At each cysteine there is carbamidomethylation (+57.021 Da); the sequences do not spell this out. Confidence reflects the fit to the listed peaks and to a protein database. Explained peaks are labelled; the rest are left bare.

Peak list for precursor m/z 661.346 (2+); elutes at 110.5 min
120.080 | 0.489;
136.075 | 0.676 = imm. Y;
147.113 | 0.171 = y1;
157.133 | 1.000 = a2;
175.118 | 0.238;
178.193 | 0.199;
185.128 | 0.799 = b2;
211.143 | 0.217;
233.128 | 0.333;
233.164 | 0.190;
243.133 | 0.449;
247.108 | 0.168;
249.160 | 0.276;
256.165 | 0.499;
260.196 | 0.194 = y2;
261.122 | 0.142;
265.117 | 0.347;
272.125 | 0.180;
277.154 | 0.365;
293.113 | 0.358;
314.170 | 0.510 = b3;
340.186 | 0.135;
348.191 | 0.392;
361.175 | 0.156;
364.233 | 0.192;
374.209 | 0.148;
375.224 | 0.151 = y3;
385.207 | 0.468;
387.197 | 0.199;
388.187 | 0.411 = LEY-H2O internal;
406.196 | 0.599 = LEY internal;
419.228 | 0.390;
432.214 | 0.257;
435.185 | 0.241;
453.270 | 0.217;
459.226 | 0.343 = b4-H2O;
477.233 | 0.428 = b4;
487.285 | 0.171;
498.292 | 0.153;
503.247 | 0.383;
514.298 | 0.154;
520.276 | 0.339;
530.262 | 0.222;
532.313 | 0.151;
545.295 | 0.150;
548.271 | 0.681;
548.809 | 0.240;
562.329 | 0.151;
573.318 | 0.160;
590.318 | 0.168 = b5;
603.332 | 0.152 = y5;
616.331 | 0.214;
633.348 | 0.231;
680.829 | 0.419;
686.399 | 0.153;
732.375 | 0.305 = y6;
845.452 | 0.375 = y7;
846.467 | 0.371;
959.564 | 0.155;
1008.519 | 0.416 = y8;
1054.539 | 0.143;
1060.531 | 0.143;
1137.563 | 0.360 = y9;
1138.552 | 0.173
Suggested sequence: ALEYLEDIDLK
Reliability: 99%
Mods: none
Share of listed intensity explained: 37%
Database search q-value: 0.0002
Source protein: Peroxiredoxin-like 2A (PRXL2A, Q9BRX8)
Location: 45-55
Observed mass: 1320.677 Da
Cleavage: one end was not made by the enzyme
Order not fixed by the main ion series: A1-L2, D7-I8

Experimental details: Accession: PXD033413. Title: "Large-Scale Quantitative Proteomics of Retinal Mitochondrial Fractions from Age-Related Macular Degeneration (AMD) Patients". The sample is from Homo sapiens. Experimental condition: material: retinal pigment epithelium, organelle-enriched fraction; clinical group: no AMD (Minnesota Grading System stage 1). The peptides come from proteins digested with trypsin. The spectra were recorded on Orbitrap Fusion Lumos.